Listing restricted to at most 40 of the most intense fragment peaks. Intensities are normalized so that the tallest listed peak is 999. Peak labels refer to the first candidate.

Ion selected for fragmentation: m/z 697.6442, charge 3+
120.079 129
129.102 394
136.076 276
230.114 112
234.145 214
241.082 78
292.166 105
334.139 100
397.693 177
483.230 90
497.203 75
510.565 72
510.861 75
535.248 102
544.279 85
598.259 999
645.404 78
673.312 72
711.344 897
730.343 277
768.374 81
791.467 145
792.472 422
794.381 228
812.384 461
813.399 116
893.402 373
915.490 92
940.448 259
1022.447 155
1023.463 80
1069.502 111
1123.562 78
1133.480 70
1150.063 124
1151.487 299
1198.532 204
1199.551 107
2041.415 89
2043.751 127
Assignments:
  234.145 y2 +KS
  544.279 y4 +FY
  673.312 y5 +E
  730.343 y6 +G
  893.402 y7 +Y
  1022.447 y8 +E
  1151.487 y9 +E
  483.230 b4
  598.259 b5 +D
  711.344 b6 +I
  812.384 b7 +T
  940.448 b8 +Q
  535.248 b9^2 +E
  1198.532 b10 +E
  1133.480 y9-H2O
  794.381 b7-H2O
  397.693 b7-H2O^2
  230.114 TQ internal
  292.166 YK internal
  334.139 GEF internal
  497.203 YGEF internal
  120.079 Imm-F
  136.076 Imm-Y
Interpretation: RNPDDITQEEYGEFYKS (confidence 99%)
PTMs: none | Explained intensity: 72% | Cleavages seen: 11 of 16 | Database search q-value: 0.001 | Protein: Heat shock protein HSP 90-beta (HSP90AB1, P08238) | Residues: 291-307 | Residues the ladder does not order: R1-D4, F14-Y15, K16-S17

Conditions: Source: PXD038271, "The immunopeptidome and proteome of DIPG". The biological source of the sample is Homo sapiens. Experimental condition: strain: SU-DIPG35; material: cultured cells; health: diffuse intrinsic pontine glioma; medium: tumor stem medium; extract: HLA-A2 peptide pull-down (BB7.2); method: Q Exactive Plus, nanoLC-MS/MS DDA. Proteolytic digestion was not part of the sample preparation.